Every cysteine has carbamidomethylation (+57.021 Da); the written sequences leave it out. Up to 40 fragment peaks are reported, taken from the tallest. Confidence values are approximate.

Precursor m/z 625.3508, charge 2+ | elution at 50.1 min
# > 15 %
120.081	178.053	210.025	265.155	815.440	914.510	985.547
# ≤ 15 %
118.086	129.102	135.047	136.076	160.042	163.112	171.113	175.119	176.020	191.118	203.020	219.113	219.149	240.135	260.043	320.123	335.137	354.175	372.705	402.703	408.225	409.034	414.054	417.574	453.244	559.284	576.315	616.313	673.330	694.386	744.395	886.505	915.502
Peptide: KIGYNPAAVAFV
Reliability: 99%
Close rivals: none found
Calculated monoisotopic mass: 1248.6867 Da
Error: +0.3 ppm
Explained intensity: 58%
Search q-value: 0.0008
Observed mass: 1248.687 Da
Specificity: one end was not made by the enzyme
Order taken from the database: K1-N5, P6-A7
What each peak is: 118.086 y1+ | 120.081 imm. F | 136.076 imm. Y | 171.113 internal IG | 191.118 internal AF-CO | 219.113 internal AF | 240.135 internal PAA | 265.155 y2+ | 335.137 internal GYN | 354.175 internal NPAA | 372.705 b7++ | 408.225 b8++ | 559.284 b5-NH3+ | 576.315 b5+ | 815.440 b8+ | 914.510 b9+ | 985.547 b10+

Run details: The peptides result from digestion with trypsin. The mass spectrometer used was Q Exactive, with HCD as the fragmentation method.